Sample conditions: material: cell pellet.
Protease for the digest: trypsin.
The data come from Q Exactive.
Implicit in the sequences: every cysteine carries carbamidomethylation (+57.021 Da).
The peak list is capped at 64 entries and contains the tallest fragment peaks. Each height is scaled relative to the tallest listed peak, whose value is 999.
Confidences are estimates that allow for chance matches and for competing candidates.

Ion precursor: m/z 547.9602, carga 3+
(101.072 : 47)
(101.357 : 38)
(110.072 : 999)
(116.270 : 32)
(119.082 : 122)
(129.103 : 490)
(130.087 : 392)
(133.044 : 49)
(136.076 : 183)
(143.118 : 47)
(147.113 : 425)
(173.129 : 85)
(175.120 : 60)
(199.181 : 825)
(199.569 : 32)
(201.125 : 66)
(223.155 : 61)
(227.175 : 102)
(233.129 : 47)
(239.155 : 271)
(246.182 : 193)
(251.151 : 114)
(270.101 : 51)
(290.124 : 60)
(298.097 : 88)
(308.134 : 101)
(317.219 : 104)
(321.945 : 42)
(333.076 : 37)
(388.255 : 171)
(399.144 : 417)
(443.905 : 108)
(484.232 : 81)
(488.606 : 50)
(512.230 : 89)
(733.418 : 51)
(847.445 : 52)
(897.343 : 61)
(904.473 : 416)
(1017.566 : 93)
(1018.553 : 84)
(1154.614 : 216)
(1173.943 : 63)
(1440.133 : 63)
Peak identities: Imm-H (110.072); y1-H2O (129.103); y1-NH3 (130.087); Imm-C(cam) (133.044); y1 (147.113); internal-SL-CO (173.129); a2 (199.181); internal-SL (201.125); internal-HL-CO (223.155); b2 (227.175); y2 (246.182); internal-HL (251.151); internal-CH-CO (270.101); internal-CH (298.097); y3 (317.219); y4 (388.255); internal-TCH (399.144); b9^2 (484.232); internal-ITCH (512.230); y9 (847.445); y10 (904.473); y11 (1017.566); y12 (1154.614)
Candidate sequences:
1. IITCHLGN(deam)GSSLAAVK [80%]
Precursor neutral mass: 1640.859 Da